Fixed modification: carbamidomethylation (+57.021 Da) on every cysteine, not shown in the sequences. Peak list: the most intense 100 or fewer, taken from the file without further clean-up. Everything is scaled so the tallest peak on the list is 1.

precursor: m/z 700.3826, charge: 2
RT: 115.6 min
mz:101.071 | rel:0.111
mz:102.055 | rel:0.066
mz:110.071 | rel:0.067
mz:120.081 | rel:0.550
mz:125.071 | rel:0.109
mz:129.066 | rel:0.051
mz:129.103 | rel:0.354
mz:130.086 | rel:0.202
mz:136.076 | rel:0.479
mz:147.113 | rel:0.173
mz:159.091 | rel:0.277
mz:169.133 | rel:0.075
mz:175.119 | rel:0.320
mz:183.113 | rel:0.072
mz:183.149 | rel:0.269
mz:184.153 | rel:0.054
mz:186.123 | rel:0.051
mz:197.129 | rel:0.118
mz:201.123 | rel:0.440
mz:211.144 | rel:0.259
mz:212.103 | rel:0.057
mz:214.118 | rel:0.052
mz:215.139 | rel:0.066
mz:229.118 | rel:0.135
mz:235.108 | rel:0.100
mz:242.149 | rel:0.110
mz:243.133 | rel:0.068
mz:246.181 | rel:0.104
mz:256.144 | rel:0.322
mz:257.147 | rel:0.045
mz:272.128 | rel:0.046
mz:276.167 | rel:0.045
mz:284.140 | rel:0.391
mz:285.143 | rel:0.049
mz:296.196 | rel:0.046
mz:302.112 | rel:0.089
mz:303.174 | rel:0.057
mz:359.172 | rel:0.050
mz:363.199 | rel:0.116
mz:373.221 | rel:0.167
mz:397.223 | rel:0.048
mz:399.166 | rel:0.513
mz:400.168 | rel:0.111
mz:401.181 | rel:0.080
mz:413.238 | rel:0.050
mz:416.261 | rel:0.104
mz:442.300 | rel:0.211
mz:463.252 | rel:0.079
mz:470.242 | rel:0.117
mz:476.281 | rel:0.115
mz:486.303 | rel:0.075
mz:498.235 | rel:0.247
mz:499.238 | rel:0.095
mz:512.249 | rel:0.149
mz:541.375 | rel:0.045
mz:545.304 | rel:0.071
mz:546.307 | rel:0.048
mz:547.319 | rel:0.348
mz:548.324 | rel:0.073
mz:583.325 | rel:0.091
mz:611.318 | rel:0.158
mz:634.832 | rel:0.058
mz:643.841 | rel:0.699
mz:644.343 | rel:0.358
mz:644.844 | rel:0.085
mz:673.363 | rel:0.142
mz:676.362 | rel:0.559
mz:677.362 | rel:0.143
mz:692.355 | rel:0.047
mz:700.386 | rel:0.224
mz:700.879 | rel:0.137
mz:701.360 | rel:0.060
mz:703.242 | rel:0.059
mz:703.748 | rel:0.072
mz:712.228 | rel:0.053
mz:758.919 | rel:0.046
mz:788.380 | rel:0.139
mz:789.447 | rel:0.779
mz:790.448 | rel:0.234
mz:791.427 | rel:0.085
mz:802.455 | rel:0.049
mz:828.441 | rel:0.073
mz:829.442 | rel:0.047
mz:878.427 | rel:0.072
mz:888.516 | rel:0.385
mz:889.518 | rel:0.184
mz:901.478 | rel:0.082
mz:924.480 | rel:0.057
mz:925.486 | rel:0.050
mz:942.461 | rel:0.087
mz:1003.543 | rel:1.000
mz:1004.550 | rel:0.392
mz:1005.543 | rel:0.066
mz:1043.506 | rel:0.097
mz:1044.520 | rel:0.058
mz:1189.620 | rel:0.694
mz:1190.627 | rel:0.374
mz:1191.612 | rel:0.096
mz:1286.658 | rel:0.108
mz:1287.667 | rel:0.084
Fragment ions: 175.119 y1 +R | 276.167 y2 +T | 363.199 y3 +S | 476.281 y4 +I | 547.319 y5 +A | 676.362 y6 +E | 789.447 y7 +L | 888.516 y8 +V | 1003.543 y9 +D | 1189.620 y10 +W | 643.841 y11²⁺ +P | 211.144 b2 +IP | 397.223 b3 +W | 512.249 b4 +D | 611.318 b5 +V | 924.480 b8 +LEA | 634.832 y11-H2O²⁺ | 183.149 a2 | 583.325 a5 | 700.386 parent²⁺ | 183.113 internal IS-H2O | 201.123 internal IS | 215.139 internal LE-CO | 243.133 internal LE | 256.144 internal PW-CO | 284.140 internal PW | 302.112 internal WD | 399.166 internal PWD | 401.181 internal WDV | 413.238 internal VLEA | 498.235 internal PWDV | 102.055 E immonium | 159.091 W immonium | 184.153 a2 iso1 | 257.147 internal PW-CO iso1 | 285.143 internal PW iso1 | 400.168 internal PWD iso1 | 499.238 internal PWDV iso1 | 548.324 y5 iso1 | 644.343 y11²⁺ iso1 | 644.844 y11²⁺ iso2 | 677.362 y6 iso1 | 790.448 y7 iso1 | 889.518 y8 iso1 | 925.486 b8 iso1 | 1004.550 y9 iso1 | 1190.627 y10 iso1
Rank 1: IPWDVLEAISTR (0.99)
Mods: none; Calculated monoisotopic mass: 1398.7507 Da; Precursor mass error: -0.0 ppm; Bond coverage: 11 of 11; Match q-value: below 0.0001; Precursor neutral mass: 1398.751 Da; Order not fixed by the main ion series: none

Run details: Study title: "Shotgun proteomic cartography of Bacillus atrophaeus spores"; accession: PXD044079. The analysed material came from Bacillus atrophaeus ATCC 9372. Sample details: strain: ATCC 9372; material: spores; extract: SDS-PAGE single band, trypsin digest. Proteins were cut into peptides with trypsin. The mass spectrometer used for acquisition was Q Exactive HF.